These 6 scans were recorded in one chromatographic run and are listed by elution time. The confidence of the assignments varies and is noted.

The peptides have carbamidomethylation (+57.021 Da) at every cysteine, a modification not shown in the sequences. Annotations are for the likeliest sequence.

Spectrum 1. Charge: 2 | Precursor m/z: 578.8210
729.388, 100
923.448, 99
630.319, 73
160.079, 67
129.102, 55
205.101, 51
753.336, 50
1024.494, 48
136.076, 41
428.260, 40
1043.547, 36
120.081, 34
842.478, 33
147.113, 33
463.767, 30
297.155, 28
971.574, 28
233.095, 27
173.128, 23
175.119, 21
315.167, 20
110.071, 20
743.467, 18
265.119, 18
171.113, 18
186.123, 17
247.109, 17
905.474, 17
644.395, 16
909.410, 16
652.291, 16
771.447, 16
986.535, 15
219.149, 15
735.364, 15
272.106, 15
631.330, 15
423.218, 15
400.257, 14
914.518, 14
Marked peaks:
| m/z | ion |
|---|---|
| 175.119 | y1+ |
| 428.260 | y4+ |
| 630.319 | y6+ |
| 842.478 | y8+ |
| 986.535 | y10+ |
| 1043.547 | y11+ |
| 171.113 | b2+ |
| 315.167 | b4+ |
| 297.155 | b4-H2O+ |
Proposed peptide: LGGSIVSDGPVR, 99%

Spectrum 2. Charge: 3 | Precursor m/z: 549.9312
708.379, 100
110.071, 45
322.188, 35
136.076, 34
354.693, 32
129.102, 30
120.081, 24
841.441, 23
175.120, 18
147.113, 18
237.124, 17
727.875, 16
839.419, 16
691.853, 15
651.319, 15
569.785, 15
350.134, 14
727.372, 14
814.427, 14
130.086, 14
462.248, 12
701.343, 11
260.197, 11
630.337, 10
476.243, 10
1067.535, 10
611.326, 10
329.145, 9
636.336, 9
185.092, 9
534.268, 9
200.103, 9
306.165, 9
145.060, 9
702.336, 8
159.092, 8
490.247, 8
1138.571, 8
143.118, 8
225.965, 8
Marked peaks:
| m/z | ion |
|---|---|
| 175.120 | y1+ |
| 611.326 | y5+ |
| 306.165 | y5++ |
| 708.379 | y6+ |
| 354.693 | y6++ |
| 839.419 | y7+ |
| 1067.535 | y9+ |
| 534.268 | y9++ |
| 1138.571 | y10+ |
| 569.785 | y10++ |
| 651.319 | y11++ |
| 145.060 | b2+ |
| 329.145 | b4-H2O+ |
| 350.134 | int. YAD |
| 110.071 | immonium H |
| 136.076 | immonium Y |
Proposed peptide: SGTTYADLMPHDLAR, 99%

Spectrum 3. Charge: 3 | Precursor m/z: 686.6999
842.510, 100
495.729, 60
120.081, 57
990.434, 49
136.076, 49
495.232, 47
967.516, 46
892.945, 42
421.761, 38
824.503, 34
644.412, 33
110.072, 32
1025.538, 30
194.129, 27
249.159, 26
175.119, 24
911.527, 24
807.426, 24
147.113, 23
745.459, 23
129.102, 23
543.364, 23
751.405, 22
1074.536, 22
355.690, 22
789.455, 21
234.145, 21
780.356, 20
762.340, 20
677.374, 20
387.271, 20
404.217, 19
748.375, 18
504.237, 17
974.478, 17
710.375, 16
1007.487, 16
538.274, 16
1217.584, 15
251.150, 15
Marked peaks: -
Proposed peptide: unidentified

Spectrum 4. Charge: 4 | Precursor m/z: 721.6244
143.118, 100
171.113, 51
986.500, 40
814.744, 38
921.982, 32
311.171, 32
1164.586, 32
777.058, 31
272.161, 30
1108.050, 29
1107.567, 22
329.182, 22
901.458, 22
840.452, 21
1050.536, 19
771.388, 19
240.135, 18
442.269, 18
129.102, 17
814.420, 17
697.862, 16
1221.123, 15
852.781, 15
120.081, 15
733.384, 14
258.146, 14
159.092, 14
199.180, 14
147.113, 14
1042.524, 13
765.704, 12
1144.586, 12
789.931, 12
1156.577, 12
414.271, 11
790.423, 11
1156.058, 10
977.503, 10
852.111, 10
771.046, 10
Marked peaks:
| m/z | ion |
|---|---|
| 147.113 | y1+ |
| 901.458 | y9+ |
| 1144.586 | y11+ |
| 697.862 | y13++ |
| 733.384 | y14++ |
| 789.931 | y15++ |
| 840.452 | y16++ |
| 921.982 | y17++ |
| 986.500 | y18++ |
| 1050.536 | y19++ |
| 1108.050 | y20++ |
| 777.058 | y21+++ |
| 814.744 | y22+++ |
| 171.113 | b2+ |
| 258.146 | b3+ |
| 329.182 | b4+ |
| 442.269 | b5+ |
| 129.102 | y1-H2O+ |
| 977.503 | y18-H2O++ |
| 1156.058 | y21-H2O++ |
| 240.135 | b3-H2O+ |
| 311.171 | b4-H2O+ |
| 143.118 | a2+ |
| 414.271 | a5+ |
| 272.161 | int. SAI |
Proposed peptide: AVSAILNN[+0.9840]QEYTLAHIDKPDTLAGAEK, 45% or AVSAILNNQEYTLAHIDKPDTLAGAEK via the M+1 peak, 25% or AVSAILN[+0.9840]NQEYTLAHIDKPDTLAGAEK, 15%

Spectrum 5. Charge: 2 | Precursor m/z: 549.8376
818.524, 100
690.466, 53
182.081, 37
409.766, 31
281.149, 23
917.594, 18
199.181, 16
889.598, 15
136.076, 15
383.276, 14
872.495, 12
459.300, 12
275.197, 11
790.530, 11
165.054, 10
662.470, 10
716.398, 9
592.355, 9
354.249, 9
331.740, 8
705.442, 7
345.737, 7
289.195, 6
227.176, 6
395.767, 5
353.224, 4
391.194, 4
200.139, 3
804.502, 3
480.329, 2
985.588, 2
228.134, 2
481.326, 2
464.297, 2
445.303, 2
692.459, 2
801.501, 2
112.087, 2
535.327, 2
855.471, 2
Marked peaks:
| m/z | ion |
|---|---|
| 182.081 | y1+ |
| 281.149 | y2+ |
| 716.398 | y6+ |
| 872.495 | y7+ |
| 985.588 | y8+ |
| 227.176 | b2+ |
| 383.276 | b3+ |
| 480.329 | b4+ |
| 289.195 | b5++ |
| 690.466 | b6+ |
| 345.737 | b6++ |
| 818.524 | b7+ |
| 409.766 | b7++ |
| 917.594 | b8+ |
| 459.300 | b8++ |
| 855.471 | y7-NH3+ |
| 801.501 | b7-NH3+ |
| 199.181 | a2+ |
| 662.470 | a6+ |
| 790.530 | a7+ |
| 889.598 | a8+ |
| 200.139 | int. QV-CO |
| 228.134 | int. QV |
| 464.297 | int. IRPP |
| 535.327 | int. PPIQV |
| 112.087 | immonium R-NH3 |
| 136.076 | immonium Y |
Proposed peptide: LIRPPIQVY, 99%

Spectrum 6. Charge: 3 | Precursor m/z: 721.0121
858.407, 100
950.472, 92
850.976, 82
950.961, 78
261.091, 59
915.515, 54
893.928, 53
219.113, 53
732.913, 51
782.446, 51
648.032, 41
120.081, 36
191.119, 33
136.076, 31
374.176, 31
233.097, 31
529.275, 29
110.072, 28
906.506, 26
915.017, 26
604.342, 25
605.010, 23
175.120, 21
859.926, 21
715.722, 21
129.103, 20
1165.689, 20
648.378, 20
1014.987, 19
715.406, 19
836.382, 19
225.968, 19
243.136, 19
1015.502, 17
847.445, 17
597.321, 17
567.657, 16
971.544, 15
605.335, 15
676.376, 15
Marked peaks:
| m/z | ion |
|---|---|
| 175.120 | y1+ |
| 529.275 | y5+ |
| 836.382 | y7+ |
| 858.407 | y14++ |
| 893.928 | y15++ |
| 950.472 | y16++ |
| 1014.987 | y17++ |
| 261.091 | b2+ |
| 374.176 | b3+ |
| 233.097 | a2+ |
| 120.081 | immonium F |
Proposed peptide: MELAPLRPWDDFCPGAER via the M+1 peak, 90%

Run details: The analysed material came from Scophthalmus maximus. The protease here was trypsin. Run on Q Exactive HF, fragmented with HCD.